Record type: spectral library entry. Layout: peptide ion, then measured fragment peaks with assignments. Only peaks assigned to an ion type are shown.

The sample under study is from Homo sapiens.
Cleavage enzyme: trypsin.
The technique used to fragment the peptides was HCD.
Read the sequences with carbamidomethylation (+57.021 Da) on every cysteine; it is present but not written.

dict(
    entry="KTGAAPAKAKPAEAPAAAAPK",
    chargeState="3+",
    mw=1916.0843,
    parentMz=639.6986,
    msms={101.071: (408, "internal-GA-CO"), 129.064: (269, "internal-GA"), 129.102: (10000, "y1-H2O"), 141.102: (311, "internal-AP-CO"), 147.112: (589, "y1"), 169.096: (1522, "internal-AP"), 200.139: (1075, "internal-AK"), 226.154: (1183, "y2-H2O"), 230.112: (419, "internal-TGA"), 230.148: (587, "b2"), 244.164: (3840, "y2"), 297.189: (708, "y3-H2O"), 315.200: (585, "y3"), 382.205: (664, "internal-PAAAA"), 429.244: (1307, "b5"), 462.782: (572, "b10^2+"), 496.320: (563, "internal-PAKAK"), 497.268: (541, "y11^2+"), 611.342: (387, "b13^2+"), 625.359: (2181, "y7"), 633.701: (724, "prec-H2O^3+"), 634.025: (1174, "prec-NH3^3+"), 646.863: (424, "b14^2+"), 796.461: (530, "b9"), 825.435: (1309, "y9"), 844.464: (1161, "y19^2+"), 894.995: (2231, "y20^2+"), 924.547: (586, "b10"), 993.533: (3477, "y11")}
)
ID confidence: 99%

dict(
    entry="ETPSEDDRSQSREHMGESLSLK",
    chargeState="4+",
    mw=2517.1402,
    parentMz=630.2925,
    msms={101.107: (103, "immonium K"), 102.055: (238, "a1"), 110.071: (126, "immonium H"), 129.102: (1433, "y1-H2O"), 130.086: (1140, "y1-NH3"), 147.113: (1520, "y1"), 203.103: (1375, "a2"), 213.087: (868, "b2-H2O"), 231.096: (745, "b2"), 260.196: (455, "y2"), 347.229: (144, "y3"), 429.160: (531, "internal-PSED"), 572.769: (8901, "y20^4+"), 573.020: (10000, "y20^4+ isotope"), 582.295: (257, "y15^3+"), 620.638: (1497, "y16^3+"), 625.791: (182, "prec-H2O^4+"), 626.039: (241, "prec-NH3^4+"), 626.289: (227, "prec-NH3^4+ isotope"), 658.980: (881, "y17^3+"), 701.994: (1227, "y18^3+"), 731.007: (3601, "y19^3+"), 733.405: (265, "y7"), 763.357: (9165, "y20^3+"), 797.025: (239, "y21^3+"), 818.844: (264, "b14-H2O^2+"), 819.341: (528, "b14-NH3^2+")}
)
ID confidence: 99%

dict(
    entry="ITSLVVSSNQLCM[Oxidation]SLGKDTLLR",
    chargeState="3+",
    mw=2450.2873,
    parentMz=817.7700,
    msms={101.072: (1769, "immonium Q"), 133.043: (855, "immonium C(cam)"), 158.093: (917, "y1-NH3"), 175.119: (7554, "y1"), 187.144: (4182, "a2"), 197.129: (4858, "b2-H2O"), 215.139: (4045, "b2"), 282.182: (1230, "internal-SLV-H2O"), 284.160: (10000, "b3-H2O"), 288.203: (1962, "y2"), 300.193: (2124, "internal-SLV"), 302.171: (3213, "b3"), 330.139: (883, "internal-SNQ"), 397.247: (2004, "b4-H2O"), 401.241: (2817, "internal-TSLV"), 417.174: (600, "internal-SSNQ"), 502.336: (4583, "y4"), 617.366: (2646, "y5"), 711.878: (1162, "y12^2+"), 745.457: (979, "y6"), 802.479: (4592, "y7"), 887.959: (2087, "y16-CH4SO^2+"), 911.449: (1031, "y16-NH3^2+"), 915.556: (1846, "y8"), 919.967: (2323, "y16^2+"), 960.976: (1195, "y17-NH3^2+"), 969.495: (2058, "y17^2+"), 1002.604: (2988, "y9"), 1085.635: (2295, "y10-CH4SO"), 1149.624: (1396, "y10"), 1245.665: (4231, "y11-CH4SO"), 1309.663: (1895, "y11"), 1358.741: (1381, "y12-CH4SO")}
)
ID confidence: 99%

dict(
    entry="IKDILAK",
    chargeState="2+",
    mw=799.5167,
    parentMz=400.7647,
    msms={129.102: (10000, "y1-H2O"), 130.086: (1034, "y1-NH3"), 147.113: (1460, "y1"), 200.139: (478, "y2-H2O"), 201.123: (994, "y2-NH3"), 218.150: (2296, "y2"), 225.159: (240, "b2-NH3"), 227.175: (208, "internal-IL"), 229.118: (1510, "internal-DI"), 242.185: (458, "b2"), 244.129: (391, "internal-KD"), 298.211: (127, "internal-ILA"), 331.234: (1621, "y3"), 335.710: (1141, "y6-NH3^2+"), 339.202: (322, "b3-H2O"), 340.186: (235, "b3-NH3"), 342.201: (2018, "internal-DIL"), 344.223: (791, "y6^2+"), 357.213: (796, "b3"), 413.239: (672, "internal-DILA"), 442.301: (226, "a4"), 444.317: (1519, "y4"), 452.286: (145, "b4-H2O"), 470.297: (650, "b4"), 541.335: (1017, "y5-H2O"), 559.344: (6030, "y5"), 669.426: (309, "y6-H2O"), 687.438: (3950, "y6")}
)
ID confidence: 99%